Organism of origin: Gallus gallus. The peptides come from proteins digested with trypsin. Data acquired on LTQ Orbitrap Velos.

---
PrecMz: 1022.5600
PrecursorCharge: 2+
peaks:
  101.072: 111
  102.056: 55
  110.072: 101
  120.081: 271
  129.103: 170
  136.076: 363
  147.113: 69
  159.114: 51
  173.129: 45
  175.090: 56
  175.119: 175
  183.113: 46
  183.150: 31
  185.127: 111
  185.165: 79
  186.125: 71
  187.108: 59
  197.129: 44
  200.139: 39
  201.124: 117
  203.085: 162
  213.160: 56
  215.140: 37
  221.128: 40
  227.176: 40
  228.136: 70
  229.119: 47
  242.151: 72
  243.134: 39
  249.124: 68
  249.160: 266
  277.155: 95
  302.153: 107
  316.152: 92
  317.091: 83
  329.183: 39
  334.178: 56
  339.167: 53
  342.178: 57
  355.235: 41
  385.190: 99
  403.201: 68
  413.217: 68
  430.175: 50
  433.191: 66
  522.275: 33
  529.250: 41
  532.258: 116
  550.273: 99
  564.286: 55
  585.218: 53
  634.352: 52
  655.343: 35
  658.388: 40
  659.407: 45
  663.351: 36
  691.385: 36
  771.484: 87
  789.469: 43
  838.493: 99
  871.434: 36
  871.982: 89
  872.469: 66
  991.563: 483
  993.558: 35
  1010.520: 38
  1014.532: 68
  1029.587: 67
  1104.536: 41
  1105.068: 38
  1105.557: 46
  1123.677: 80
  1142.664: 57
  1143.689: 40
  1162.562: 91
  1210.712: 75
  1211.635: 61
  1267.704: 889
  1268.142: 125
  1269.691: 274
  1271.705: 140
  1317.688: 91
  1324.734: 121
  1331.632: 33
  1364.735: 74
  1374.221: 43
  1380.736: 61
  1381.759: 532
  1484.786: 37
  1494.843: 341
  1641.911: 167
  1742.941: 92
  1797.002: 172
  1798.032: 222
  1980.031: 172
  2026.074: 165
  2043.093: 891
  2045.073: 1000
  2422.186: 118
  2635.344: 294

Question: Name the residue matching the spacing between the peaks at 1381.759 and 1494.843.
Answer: The interval measures 113.084 and matches leucine or isoleucine (L/I), residue mass 113.084.

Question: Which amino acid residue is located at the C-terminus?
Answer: Arginine (R).

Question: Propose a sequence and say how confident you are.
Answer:
1. MAVTFIGNSTAIQELFK(+8)R(+10) (confidence 99%)

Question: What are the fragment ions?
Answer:
mz,ion
101.072,imm. Q
102.056,imm. E
120.081,imm. F
175.090,a(2)
185.127,y(1)
203.085,b(2)
302.153,b(3)
385.190,b(4)-H2O
403.201,b(4)
522.275,a(5)
532.258,b(5)-H2O
550.273,b(5)
663.351,b(6)
691.385,y(12)++
838.493,y(6)
871.982,y(15)++
1123.677,y(9)
1210.712,y(10)
1324.734,y(11)
1364.735,y(12)-NH3
1381.759,y(12)
1494.843,y(13)
1641.911,y(14)
1742.941,y(15)

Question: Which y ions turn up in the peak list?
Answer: y1, y6, y9, y10, y11, y12, y13, y14 and y15.

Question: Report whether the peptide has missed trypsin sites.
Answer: The peptide contains none.

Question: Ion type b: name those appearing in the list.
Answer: b2, b3, b4, b5 and b6.